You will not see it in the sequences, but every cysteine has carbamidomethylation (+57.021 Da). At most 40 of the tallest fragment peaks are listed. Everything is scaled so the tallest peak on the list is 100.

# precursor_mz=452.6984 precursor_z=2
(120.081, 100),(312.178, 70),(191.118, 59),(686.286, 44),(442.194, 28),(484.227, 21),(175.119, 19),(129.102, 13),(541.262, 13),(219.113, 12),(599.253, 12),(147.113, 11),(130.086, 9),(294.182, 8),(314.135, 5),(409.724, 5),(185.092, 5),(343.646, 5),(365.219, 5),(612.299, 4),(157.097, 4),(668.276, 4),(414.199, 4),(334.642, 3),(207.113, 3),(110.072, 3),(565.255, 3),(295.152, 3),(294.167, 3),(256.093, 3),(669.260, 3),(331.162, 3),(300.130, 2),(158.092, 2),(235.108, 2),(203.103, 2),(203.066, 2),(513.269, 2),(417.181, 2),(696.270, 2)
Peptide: AFSDGDHR
Reliability: 99%
Molecular formula: C37H53N13O14
Theoretical neutral mass: 903.3835 Da
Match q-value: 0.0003
Measured neutral mass: 903.382 Da
Peptide ends: one end was not made by the enzyme
Order not shown by the fragments: G5-D6
Peak assignments: [(175.12, "y1"), (312.18, "y2"), (484.23, "y4"), (599.25, "y5"), (300.13, "y5 2+"), (686.29, "y6"), (343.65, "y6 2+"), (417.18, "y7 2+"), (219.11, "b2"), (158.09, "y1-NH3"), (294.17, "y2-H2O"), (295.15, "y2-NH3"), (668.28, "y6-H2O"), (669.26, "y6-NH3"), (334.64, "y6-H2O 2+"), (191.12, "a2"), (203.07, "internal-SD"), (207.11, "internal-FS-CO"), (235.11, "internal-FS"), (110.07, "Imm-H"), (120.08, "Imm-F")]

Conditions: The digesting enzyme was trypsin. Acquisition was done on Q Exactive.